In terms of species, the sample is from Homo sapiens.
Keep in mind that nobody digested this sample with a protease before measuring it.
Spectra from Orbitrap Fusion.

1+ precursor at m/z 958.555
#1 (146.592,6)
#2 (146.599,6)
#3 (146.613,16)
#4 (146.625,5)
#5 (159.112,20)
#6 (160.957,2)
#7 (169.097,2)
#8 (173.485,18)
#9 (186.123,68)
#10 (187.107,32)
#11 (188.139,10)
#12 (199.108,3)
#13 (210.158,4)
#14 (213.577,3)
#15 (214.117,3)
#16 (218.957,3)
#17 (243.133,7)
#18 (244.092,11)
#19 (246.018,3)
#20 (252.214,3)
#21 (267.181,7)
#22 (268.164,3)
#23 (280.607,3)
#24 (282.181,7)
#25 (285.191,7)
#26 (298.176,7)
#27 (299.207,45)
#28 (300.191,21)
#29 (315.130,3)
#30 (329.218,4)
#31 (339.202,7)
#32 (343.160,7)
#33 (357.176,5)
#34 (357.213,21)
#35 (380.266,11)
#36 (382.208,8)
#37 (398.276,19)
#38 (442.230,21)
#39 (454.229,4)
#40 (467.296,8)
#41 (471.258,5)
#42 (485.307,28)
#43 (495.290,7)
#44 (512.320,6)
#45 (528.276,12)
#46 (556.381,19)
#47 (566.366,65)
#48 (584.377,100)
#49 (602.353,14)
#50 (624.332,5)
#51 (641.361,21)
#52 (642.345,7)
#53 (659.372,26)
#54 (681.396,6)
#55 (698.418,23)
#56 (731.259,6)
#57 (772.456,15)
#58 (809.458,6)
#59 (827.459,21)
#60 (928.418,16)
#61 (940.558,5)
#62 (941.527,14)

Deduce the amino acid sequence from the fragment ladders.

Neutral precursor mass: 957.548 Da, from m/z 958.555 at charge 1+.

y ions in order from the C-terminus, measured from water plus a proton (19.018):
y(n) 602.353: +583.335 = a stretch that the mass alone does not identify
y(n) 659.372: +57.019 = G
y(n) 772.456: +113.084 = L/I
Subtract the last y ion from the whole peptide (MH+): 186.10 = a gap, perhaps W, or S + V

b ladder from the N-terminus, baseline proton = 1.007:
b2 187.107: +186.100 = a gap, perhaps S + V
b3 300.191: +113.084 = L/I
b4 357.213: +57.022 = G
b5 485.307: +128.094 = K
b6 584.377: +99.070 = V
b7 698.418: +114.041 = N
b8 827.459: +129.041 = E
From the last b ion to the whole peptide (MH+ - H2O): 113.09 = L/I

Combined: {186.100}LGKVNEL. These steps give only the mass of each gap. Each L may be isoleucine.

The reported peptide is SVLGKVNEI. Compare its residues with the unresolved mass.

SV weighs 186.100, for the gap of 186.100.
The whole peptide comes to 957.549 Da, against 957.548 measured.

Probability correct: 99%
Peak identities:
- a2, 159.112
- int. GK, 186.123
- b2, 187.107
- int. VN, 214.117
- y2-H2O, 243.133
- int. NE, 244.092
- int. GKV, 285.191
- int. LGK, 299.207
- b3, 300.191
- a4, 329.218
- b4-H2O, 339.202
- int. VNE, 343.160
- y3-H2O, 357.176
- b4, 357.213
- int. VLGK, 398.276
- b5-H2O, 467.296
- int. KVNE, 471.258
- b5, 485.307
- a6, 556.381
- b6-H2O, 566.366
- b6, 584.377
- y5, 602.353
- y6-H2O, 641.361
- y6-NH3, 642.345
- y6, 659.372
- b7-NH3, 681.396
- b7, 698.418
- y7, 772.456
- b8-H2O, 809.458
- b8, 827.459
- parent-NH3, 941.527